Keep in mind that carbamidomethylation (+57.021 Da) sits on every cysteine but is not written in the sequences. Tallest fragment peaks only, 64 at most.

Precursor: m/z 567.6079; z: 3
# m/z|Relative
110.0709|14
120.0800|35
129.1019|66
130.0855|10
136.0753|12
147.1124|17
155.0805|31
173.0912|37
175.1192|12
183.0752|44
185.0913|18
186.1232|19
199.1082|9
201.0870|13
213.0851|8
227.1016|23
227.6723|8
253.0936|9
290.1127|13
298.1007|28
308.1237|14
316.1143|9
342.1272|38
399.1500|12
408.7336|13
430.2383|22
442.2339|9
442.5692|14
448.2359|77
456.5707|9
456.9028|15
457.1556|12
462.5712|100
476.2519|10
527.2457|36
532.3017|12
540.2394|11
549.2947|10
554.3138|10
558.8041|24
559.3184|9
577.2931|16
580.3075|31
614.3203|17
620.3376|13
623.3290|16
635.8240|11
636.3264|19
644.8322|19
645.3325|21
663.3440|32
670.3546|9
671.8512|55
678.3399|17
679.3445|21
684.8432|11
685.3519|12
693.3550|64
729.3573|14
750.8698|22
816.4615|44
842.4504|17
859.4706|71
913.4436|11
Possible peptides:
- EADPEDGKPVMDK(carb)VK 75%
- EADPEDGK(carb)PVMDKVK 5%
- none of these 20%
The doubt is over which residue is modified.
Neutral mass: 1699.802 Da
Peak labels, assuming the first:
mz,ion
129.1019,y1-18
130.0855,y1-17
147.1124,y1
173.0912,a2
183.0752,b2-18
201.0870,b2
298.1007,b3-18
316.1143,b3
342.1272,int DPE
399.1500,int PEDG
430.2383,y7^2+
457.1556,int DPED
462.5712,y12^3+
527.2457,int PEDGK
532.3017,y4
580.3075,y10^2+
635.8240,y11-18^2+
636.3264,y11-17^2+
644.8322,y11^2+
645.3325,y5-18
663.3440,y5
684.8432,y12-17^2+
693.3550,y12^2+
750.8698,y13^2+
842.4504,y7-17
859.4706,y7

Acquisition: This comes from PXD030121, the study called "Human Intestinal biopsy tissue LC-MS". This one is from Homo sapiens. Recorded for this sample: material: colon biopsy tissue; clinical group: severe ulcerative colitis; treatment: none (no infliximab history). Digestion: trypsin. Which instrument and fragmentation? Orbitrap Exploris 480 and HCD.